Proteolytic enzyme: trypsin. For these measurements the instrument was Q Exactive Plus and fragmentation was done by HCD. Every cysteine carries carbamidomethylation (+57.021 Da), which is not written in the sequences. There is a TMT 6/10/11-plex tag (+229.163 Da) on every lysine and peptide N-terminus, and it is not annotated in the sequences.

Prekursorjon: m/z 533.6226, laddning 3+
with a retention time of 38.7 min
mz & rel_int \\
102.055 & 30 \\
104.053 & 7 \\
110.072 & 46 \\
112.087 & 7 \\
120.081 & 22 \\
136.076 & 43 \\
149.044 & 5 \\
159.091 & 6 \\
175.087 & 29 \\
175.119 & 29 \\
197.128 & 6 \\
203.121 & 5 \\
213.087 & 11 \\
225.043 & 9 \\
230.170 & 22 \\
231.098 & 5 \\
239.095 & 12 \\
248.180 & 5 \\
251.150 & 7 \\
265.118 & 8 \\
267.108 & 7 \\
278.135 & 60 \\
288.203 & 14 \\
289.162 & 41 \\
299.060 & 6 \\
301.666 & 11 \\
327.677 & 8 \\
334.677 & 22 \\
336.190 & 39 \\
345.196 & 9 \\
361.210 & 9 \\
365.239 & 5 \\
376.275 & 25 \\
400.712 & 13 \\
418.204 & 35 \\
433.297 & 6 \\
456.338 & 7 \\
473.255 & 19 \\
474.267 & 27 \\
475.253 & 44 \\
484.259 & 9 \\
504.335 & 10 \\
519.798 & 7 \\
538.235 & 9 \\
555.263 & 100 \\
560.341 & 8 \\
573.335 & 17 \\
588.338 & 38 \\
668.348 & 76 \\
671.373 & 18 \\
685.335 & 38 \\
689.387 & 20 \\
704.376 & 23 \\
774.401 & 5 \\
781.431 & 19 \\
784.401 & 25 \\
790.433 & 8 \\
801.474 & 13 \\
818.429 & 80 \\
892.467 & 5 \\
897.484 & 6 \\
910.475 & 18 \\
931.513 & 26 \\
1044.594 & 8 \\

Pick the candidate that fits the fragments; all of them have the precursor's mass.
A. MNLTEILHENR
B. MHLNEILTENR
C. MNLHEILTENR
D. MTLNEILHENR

A

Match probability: 99%
Assignments:
175.119,y1
289.162,y2
418.204,y3
555.263,y4
278.135,y4++
668.348,y5
334.677,y5++
781.431,y6
910.475,y7
361.210,b1
475.253,b2
588.338,b3
689.387,b4
818.429,b5
931.513,b6
1044.594,b7
538.235,y4-NH3
892.467,y7-H2O
671.373,b4-H2O
560.341,a3
790.433,a5
213.087,internal-TE-H2O
231.098,internal-TE
251.150,internal-LH
267.108,internal-HE
102.055,immonium E
104.053,immonium M
110.072,immonium H
112.087,immonium R-NH3
230.170,intact tag